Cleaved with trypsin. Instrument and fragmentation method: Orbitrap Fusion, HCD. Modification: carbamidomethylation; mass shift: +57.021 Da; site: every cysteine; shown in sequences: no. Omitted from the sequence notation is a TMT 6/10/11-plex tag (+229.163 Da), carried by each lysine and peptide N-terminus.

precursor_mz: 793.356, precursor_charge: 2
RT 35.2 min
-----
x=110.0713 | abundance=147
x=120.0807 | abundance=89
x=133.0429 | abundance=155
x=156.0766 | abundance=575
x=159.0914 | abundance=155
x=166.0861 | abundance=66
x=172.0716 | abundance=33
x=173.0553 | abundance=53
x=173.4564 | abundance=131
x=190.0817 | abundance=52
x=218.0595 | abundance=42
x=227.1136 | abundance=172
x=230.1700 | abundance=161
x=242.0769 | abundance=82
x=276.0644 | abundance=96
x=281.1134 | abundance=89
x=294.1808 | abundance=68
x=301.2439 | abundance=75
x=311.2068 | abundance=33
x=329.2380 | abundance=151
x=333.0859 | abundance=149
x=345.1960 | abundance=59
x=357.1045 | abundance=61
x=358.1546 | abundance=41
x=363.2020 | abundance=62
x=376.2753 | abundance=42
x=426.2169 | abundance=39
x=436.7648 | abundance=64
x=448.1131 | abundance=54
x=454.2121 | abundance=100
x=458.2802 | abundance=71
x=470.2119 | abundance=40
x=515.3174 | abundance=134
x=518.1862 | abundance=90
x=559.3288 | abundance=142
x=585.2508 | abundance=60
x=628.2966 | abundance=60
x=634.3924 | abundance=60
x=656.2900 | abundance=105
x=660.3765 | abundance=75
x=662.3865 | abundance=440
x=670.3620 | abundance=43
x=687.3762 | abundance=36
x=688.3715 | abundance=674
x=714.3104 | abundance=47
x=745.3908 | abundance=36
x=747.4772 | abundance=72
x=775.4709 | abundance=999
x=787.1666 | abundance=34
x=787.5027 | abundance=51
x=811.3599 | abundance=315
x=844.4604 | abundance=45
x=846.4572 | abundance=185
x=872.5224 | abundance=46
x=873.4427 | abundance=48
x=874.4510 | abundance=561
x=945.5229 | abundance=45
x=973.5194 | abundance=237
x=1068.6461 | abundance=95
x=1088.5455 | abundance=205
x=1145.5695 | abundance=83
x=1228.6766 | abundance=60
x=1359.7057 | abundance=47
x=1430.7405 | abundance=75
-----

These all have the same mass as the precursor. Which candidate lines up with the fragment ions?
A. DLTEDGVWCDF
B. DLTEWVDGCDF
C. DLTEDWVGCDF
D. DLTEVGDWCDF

Best fit: B

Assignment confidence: 0.99
Peaks accounted for: 120.0807 (F immonium); 133.0429 (C(cam) immonium); 159.0914 (W immonium); 166.0861 (y1); 230.1700 (tag ion); 281.1134 (y2); 333.0859 (internal DGC); 345.1960 (b1); 448.1131 (internal DGCD); 458.2802 (b2); 559.3288 (b3); 660.3765 (a4); 670.3620 (b4-H2O); 688.3715 (b4); 846.4572 (a5); 874.4510 (b5); 945.5229 (a6); 973.5194 (b6); 1088.5455 (b7); 1145.5695 (b8)